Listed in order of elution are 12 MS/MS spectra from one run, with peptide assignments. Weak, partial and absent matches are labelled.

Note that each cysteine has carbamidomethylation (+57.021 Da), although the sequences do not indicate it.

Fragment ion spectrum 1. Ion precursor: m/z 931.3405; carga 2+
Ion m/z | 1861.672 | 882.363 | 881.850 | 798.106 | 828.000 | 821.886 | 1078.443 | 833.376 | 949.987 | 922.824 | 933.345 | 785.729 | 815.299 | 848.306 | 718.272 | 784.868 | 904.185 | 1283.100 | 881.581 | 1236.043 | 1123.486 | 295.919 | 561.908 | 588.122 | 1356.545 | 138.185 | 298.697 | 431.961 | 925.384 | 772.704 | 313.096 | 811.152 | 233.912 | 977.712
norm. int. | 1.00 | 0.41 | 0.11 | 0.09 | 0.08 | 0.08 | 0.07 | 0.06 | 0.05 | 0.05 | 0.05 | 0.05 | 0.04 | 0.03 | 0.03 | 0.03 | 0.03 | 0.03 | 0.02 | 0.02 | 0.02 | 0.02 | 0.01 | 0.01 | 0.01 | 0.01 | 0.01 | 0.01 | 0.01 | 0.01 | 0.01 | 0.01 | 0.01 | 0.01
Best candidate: no peptide assigned
Neutral mass: 1860.666 Da

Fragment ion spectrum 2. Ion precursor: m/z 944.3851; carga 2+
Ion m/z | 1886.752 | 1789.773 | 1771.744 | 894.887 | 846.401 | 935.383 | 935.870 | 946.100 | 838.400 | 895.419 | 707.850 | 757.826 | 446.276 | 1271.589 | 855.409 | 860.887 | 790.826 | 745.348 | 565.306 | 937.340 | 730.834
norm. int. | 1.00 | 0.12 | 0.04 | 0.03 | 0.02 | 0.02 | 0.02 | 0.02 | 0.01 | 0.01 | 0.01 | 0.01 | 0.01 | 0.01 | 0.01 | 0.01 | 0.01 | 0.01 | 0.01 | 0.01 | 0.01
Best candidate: unknown
Neutral mass: 1886.756 Da

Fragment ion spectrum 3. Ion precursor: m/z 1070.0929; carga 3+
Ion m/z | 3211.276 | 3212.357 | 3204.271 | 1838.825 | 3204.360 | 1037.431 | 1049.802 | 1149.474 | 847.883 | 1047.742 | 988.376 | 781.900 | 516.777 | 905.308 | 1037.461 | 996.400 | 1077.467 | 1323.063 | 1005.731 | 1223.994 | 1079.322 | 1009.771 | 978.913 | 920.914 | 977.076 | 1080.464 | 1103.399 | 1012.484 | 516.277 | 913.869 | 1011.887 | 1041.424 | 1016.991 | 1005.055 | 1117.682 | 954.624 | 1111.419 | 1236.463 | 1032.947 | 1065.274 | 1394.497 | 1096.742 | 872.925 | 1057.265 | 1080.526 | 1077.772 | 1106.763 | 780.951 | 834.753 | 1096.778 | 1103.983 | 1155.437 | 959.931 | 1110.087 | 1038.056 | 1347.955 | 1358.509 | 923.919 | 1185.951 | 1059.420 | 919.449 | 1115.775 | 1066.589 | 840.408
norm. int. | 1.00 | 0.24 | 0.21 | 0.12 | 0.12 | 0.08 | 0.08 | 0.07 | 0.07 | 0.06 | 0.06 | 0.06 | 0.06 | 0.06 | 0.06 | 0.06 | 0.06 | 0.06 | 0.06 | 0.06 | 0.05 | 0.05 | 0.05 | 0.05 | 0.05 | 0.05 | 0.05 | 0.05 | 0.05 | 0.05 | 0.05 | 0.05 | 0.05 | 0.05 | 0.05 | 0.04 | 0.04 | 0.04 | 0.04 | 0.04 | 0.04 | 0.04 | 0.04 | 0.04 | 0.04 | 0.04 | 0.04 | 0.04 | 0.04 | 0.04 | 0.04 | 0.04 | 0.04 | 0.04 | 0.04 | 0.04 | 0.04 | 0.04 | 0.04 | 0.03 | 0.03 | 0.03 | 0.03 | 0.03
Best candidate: unassigned
Neutral mass: 3207.257 Da

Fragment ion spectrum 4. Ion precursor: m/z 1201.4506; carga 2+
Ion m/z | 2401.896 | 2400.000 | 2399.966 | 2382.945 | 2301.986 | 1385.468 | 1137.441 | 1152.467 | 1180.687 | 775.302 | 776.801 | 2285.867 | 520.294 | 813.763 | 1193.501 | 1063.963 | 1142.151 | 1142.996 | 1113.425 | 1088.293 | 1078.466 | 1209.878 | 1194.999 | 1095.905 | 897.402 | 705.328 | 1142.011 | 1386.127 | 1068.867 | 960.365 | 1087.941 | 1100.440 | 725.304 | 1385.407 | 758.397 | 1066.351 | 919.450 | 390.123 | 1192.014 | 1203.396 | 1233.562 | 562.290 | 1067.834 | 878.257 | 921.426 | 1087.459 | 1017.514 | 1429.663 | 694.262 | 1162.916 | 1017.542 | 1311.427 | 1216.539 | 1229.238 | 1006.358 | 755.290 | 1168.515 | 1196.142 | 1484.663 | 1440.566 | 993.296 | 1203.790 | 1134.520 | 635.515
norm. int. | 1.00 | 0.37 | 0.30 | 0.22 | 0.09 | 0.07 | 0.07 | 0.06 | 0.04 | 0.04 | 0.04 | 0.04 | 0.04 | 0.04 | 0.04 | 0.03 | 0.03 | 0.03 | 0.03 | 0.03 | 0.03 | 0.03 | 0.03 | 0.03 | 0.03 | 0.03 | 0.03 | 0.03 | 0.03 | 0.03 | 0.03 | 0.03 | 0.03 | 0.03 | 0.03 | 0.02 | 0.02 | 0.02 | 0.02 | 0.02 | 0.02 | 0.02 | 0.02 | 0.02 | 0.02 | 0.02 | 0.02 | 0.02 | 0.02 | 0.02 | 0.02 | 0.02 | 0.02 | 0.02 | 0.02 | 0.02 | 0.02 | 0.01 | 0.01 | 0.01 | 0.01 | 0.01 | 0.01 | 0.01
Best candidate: NVVNYDNVVDTGS[Phospho]ET[Phospho]DEEDK (45%); or NVVNYDNVVDT[Phospho]GSET[Phospho]DEEDK (10%); or NVVNYDNVVDT[Phospho]GS[Phospho]ETDEEDK (5%)
These differ only in where the modification sits.
Neutral mass: 2400.887 Da
Peak assignments for the first candidate: b6 705.328, b9 1017.514, prec-H3PO4^2 1152.467, b11-NH3 1216.539, b11 1233.562, y11 1385.407, b13-NH3 1440.566, prec 2401.896

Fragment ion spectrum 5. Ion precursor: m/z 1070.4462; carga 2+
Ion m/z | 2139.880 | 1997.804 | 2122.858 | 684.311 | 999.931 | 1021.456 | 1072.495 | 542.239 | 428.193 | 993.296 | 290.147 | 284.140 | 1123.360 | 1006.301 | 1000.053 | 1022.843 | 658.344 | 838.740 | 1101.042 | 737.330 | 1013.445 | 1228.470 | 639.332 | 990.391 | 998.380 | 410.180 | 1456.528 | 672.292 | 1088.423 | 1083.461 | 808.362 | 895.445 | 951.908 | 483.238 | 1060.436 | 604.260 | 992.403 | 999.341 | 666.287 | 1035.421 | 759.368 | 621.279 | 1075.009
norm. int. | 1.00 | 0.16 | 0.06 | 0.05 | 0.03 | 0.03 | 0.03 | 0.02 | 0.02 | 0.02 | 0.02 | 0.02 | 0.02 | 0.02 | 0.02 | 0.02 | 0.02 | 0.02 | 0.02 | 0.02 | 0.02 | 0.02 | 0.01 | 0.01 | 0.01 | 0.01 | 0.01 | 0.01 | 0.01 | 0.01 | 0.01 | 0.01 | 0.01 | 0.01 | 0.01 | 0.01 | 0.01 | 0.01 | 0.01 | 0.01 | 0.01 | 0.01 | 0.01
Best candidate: AAPWGSNPS[Phospho]PSAESTQAMDR (45%); or AAPWGSNPSPS[Phospho]AESTQAMDR (20%); or AAPWGSNPSPSAES[Phospho]TQAMDR (15%); or AAPWGSNPSPSAEST[Phospho]QAMDR (10%)
These differ only in where the modification sits.
Neutral mass: 2138.878 Da
Peak assignments for the first candidate: y2 290.147, b5 483.238, b7 684.311, y7 808.362, y18-H2O^2 990.391, prec-H3PO4^2 1021.456, y18 1997.804, prec 2139.880

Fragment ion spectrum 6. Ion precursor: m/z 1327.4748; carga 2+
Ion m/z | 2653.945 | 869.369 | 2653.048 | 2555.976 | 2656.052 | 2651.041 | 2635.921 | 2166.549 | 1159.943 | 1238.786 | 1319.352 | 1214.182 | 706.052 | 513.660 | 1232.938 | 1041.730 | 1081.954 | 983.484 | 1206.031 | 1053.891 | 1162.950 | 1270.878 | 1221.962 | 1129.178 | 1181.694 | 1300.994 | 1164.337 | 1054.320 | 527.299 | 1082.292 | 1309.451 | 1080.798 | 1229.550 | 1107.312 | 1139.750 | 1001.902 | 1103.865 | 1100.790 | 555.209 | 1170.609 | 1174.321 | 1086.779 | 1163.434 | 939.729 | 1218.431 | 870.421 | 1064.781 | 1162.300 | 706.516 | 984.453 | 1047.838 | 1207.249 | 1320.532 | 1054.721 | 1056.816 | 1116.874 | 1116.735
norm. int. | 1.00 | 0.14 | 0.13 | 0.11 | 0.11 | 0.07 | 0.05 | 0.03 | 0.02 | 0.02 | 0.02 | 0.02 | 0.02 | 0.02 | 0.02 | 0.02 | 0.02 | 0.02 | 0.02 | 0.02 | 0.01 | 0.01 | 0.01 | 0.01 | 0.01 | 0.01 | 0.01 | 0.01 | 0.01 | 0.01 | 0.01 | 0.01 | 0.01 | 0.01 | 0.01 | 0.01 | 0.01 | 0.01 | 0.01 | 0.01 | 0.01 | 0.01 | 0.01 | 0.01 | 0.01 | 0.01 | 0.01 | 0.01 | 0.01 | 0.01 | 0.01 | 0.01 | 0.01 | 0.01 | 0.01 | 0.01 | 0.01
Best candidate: QAS[Phospho]ASYDS[Phospho]EEEEEGLPMSYDEK (15%); or QASAS[Phospho]YDS[Phospho]EEEEEGLPMSYDEK (10%); or QASAS[Phospho]Y[Phospho]DSEEEEEGLPMSYDEK (10%); or QAS[Phospho]ASY[Phospho]DSEEEEEGLPMSYDEK (10%)
These differ only in where the modification sits.
Neutral mass: 2652.935 Da
Peak assignments for the first candidate: y7 869.369, b9-NH3 1082.292, prec 2653.945

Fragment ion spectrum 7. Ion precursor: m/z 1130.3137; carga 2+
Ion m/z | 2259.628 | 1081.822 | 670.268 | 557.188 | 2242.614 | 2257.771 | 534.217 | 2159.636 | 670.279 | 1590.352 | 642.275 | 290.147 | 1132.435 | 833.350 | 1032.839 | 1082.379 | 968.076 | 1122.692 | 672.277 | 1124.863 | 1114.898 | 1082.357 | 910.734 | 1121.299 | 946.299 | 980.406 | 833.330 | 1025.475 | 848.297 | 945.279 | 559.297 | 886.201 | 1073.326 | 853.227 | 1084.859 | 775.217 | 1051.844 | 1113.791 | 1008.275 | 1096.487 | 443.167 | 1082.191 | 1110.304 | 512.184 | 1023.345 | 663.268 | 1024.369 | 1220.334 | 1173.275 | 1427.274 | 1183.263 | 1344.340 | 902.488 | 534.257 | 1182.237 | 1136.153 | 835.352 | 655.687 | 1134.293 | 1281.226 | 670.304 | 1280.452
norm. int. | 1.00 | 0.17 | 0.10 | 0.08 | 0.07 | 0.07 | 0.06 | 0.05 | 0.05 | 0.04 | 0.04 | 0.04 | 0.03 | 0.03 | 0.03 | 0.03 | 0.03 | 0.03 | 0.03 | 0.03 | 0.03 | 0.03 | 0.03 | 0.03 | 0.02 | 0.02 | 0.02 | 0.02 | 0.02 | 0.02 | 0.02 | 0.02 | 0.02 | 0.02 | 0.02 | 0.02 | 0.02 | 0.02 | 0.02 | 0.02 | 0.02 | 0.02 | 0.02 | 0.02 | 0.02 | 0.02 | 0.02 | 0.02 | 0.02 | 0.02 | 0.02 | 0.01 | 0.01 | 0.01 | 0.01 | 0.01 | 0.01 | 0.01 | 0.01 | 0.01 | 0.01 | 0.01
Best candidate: no confident match
Neutral mass: 2258.613 Da

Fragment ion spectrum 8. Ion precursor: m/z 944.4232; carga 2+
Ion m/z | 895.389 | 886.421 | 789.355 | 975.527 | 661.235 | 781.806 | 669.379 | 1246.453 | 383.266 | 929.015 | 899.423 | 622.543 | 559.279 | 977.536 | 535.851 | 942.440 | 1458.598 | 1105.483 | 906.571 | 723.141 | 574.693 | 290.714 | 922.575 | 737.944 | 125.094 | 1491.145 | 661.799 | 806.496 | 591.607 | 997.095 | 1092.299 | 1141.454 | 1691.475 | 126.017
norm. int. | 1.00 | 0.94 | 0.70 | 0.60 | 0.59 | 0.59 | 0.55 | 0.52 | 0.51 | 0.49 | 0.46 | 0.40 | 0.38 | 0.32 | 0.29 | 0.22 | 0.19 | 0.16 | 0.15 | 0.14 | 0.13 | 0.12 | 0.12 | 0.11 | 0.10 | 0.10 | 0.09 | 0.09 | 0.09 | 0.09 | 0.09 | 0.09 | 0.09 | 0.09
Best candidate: VLLGFSSDES[Phospho]DVEASPR (45%); or VLLGFSS[Phospho]DESDVEASPR (20%); or VLLGFS[Phospho]SDESDVEASPR (15%); or VLLGFSSDESDVEAS[Phospho]PR (5%)
These differ only in where the modification sits.
Neutral mass: 1886.832 Da
Peak assignments for the first candidate: b4 383.266, y5 559.279, y14^2 781.806, y15-H3PO4^2 789.355, b13 1458.598

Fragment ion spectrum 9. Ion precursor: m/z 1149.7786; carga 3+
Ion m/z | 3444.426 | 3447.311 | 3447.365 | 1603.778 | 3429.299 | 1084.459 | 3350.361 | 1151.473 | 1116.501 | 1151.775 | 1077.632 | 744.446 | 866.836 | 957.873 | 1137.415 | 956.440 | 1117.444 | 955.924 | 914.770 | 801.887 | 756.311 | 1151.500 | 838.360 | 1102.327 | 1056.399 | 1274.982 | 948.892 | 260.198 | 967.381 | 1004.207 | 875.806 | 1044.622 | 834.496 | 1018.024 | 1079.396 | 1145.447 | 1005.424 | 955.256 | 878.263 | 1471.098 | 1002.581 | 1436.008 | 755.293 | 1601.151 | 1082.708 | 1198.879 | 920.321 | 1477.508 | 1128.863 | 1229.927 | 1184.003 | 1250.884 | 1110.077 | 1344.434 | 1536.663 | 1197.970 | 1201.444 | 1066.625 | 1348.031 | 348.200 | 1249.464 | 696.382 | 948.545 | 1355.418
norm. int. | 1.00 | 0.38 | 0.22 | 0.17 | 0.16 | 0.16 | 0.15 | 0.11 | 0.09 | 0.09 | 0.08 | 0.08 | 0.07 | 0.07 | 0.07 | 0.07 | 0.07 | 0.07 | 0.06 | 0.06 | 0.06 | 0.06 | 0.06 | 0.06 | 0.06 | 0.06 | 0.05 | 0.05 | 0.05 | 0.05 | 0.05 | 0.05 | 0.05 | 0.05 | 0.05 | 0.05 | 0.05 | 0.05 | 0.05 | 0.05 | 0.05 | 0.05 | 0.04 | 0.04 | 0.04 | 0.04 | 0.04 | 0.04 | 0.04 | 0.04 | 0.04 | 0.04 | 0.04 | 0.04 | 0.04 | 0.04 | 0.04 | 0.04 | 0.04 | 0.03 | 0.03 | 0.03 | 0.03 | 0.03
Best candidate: [Gln->pyro-Glu]-QDRENEEGDTGNWYS[Phospho]S[Phospho]DEDEGGSSVTSILK (35%); or [Gln->pyro-Glu]-QDRENEEGDTGNWY[Phospho]S[Phospho]SDEDEGGSSVTSILK (20%); or [Gln->pyro-Glu]-QDRENEEGDTGNWY[Phospho]SS[Phospho]DEDEGGSSVTSILK (15%); or [Gln->pyro-Glu]-QDRENEEGDT[Phospho]GNWYS[Phospho]SDEDEGGSSVTSILK (5%)
These differ only in where the modification sits.
Neutral mass: 3446.314 Da
Peak assignments for the first candidate: y2 260.198, y8 834.496, y10 948.545, y17^2 967.381, b9 1056.399, y19^2 1117.444, b21-H3PO4^2 1229.927

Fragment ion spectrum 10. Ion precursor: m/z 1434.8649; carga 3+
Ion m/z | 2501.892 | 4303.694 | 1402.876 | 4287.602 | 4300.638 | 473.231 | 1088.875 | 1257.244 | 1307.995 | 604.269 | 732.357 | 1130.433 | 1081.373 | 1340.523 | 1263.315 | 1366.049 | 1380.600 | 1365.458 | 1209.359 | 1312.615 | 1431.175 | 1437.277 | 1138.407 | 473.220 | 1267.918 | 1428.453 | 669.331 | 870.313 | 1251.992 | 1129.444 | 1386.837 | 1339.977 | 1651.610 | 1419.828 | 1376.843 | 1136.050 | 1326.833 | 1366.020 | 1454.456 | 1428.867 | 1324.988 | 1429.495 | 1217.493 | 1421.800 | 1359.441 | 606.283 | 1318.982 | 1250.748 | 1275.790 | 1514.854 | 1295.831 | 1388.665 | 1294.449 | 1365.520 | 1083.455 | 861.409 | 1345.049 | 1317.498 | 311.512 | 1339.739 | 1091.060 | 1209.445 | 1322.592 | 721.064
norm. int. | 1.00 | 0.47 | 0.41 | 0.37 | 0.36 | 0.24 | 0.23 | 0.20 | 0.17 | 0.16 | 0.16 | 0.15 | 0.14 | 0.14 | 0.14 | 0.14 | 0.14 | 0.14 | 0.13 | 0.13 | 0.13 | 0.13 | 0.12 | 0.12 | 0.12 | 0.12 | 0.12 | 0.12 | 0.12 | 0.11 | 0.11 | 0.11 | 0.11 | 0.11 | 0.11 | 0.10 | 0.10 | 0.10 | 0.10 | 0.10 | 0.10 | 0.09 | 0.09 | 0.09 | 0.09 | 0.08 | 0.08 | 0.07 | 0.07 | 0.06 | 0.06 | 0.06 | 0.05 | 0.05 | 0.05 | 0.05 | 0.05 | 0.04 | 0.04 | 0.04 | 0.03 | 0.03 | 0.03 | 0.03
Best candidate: FSEM[Oxidation]MNNMGGDEDVDLPEVDGADDDSQDS[Phospho]DDEKMPDLE (65%); or FSEM[Oxidation]MNNMGGDEDVDLPEVDGADDDS[Phospho]QDSDDEKMPDLE (10%); or FSEMM[Oxidation]NNMGGDEDVDLPEVDGADDDS[Phospho]QDSDDEKMPDLE (10%)
These differ only in where the modification sits.
Neutral mass: 4301.573 Da
Peak assignments for the first candidate: y4 473.220, y5 604.269, y6 732.357, y7 861.409, b7 870.313, y19^2 1088.875, y20^2 1138.407, y23^2 1307.995, b12 1359.441, y24^2 1365.520, y24^2 iso1 1366.020, y25-H3PO4^2 1366.049, prec-H2O^3 1428.867, y30^2 1651.610, y22 2501.892

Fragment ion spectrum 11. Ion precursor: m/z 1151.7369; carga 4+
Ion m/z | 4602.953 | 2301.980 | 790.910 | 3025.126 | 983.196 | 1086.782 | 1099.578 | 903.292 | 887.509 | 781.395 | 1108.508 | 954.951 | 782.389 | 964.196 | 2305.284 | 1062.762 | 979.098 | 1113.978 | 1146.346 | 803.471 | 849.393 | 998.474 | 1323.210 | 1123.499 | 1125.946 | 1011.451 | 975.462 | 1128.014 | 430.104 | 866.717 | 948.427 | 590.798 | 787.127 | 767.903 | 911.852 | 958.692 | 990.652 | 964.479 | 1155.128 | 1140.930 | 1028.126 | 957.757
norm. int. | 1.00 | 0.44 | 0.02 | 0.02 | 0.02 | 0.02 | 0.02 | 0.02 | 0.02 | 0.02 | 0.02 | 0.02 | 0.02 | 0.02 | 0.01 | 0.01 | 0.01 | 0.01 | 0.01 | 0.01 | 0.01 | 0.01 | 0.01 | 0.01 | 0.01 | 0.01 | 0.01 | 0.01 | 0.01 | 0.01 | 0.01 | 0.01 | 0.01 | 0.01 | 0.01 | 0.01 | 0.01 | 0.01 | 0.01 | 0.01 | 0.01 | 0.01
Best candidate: no confident match
Neutral mass: 4602.918 Da

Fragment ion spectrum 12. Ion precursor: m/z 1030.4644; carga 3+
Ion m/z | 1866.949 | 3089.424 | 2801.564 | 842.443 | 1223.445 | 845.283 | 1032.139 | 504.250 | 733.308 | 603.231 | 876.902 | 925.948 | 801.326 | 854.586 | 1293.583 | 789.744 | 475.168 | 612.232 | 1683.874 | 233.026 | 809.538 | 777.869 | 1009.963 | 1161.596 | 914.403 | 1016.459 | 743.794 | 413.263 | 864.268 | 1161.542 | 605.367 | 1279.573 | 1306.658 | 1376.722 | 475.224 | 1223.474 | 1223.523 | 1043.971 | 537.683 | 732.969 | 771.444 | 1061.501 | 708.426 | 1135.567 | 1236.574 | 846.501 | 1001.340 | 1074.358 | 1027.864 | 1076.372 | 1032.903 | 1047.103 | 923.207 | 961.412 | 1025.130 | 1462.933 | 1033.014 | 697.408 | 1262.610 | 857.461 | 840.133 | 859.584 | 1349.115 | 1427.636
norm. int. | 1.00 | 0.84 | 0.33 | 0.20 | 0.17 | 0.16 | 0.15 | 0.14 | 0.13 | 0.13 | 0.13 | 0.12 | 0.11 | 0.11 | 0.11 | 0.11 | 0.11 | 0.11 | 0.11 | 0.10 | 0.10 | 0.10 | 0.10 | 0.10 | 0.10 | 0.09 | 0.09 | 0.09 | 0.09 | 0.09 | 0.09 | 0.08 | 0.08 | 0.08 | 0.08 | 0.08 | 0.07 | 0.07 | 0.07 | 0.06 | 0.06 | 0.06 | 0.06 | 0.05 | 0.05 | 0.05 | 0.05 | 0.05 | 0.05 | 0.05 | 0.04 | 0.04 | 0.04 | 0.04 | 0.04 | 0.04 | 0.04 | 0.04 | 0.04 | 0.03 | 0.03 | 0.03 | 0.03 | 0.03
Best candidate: HS[Phospho]SGEQDTSTLPSPPLLTTVEDVNQDNK (25%); or HSSGEQDTS[Phospho]TLPSPPLLTTVEDVNQDNK (25%); or HSS[Phospho]GEQDTSTLPSPPLLTTVEDVNQDNK (20%); or HSSGEQDT[Phospho]STLPSPPLLTTVEDVNQDNK (15%)
These differ only in where the modification sits.
Neutral mass: 3088.371 Da
Peak assignments for the first candidate: y4 504.250, b11-H2O^2 603.231, int(PSPPLL) 605.367, b11^2 612.232, b14-H2O^2 743.794, b15^2 801.326, b17^2 914.403, y8 961.412, y10 1161.542, b11 1223.445, b23^2 1236.574, y11 1262.610, b24^2 1293.583, b25-NH3^2 1349.115, y17 1866.949

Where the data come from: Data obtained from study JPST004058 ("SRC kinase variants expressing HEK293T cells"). In terms of species, the sample is from Homo sapiens. Lysate digested with EasyPep Mini kit; phosphopeptides enriched with High-Select TiO2 kit; LC-MS/MS. Conditions of this sample: strain: HEK293T; material: cell lysate; extract: TiO2 phosphopeptide enrichment; genotype: GFP only (control). The proteins underwent trypsin digestion.